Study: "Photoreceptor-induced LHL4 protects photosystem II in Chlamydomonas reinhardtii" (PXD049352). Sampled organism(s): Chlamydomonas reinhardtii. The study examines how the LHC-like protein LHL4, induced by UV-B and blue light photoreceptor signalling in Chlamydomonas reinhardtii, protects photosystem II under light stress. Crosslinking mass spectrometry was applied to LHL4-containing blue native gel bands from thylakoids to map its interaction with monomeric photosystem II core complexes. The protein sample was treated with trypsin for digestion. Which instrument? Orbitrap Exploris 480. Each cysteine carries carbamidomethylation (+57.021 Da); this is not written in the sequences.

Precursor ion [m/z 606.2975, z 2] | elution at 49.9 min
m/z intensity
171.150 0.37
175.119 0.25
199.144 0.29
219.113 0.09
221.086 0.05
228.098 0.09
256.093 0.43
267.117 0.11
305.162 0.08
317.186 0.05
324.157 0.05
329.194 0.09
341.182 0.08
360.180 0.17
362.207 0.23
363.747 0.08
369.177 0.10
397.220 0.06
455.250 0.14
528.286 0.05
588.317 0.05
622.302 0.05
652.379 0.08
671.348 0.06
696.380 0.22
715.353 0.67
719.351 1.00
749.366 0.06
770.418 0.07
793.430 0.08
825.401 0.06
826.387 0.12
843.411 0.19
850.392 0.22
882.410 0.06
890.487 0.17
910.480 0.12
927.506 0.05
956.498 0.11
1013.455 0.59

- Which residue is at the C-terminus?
  Arginine, i.e. R.

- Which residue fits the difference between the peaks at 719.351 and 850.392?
  Spacing 131.041 -> methionine (M), residue mass 131.040.

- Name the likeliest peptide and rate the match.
  VVYMPSCVTR (firm)

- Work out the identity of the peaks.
  171.150 [a(2)+], 175.119 [y(1)+], 199.144 [b(2)+], 360.180 [y(6)++], 362.207 [b(3)+], 622.302 [y(5)+], 719.351 [y(6)+], 850.392 [y(7)+], 1013.455 [y(8)+]

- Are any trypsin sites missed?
  No site was missed.

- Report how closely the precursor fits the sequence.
  Calculation gives m/z 606.2992, hence an error of -2.8 ppm.

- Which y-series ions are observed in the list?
  y1, y5, y6, y7 and y8.

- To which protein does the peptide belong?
  D-lactate dehydrogenase (cytochrome) (CHLRE_06g288700v5, A8J2E9), residues 855 to 864.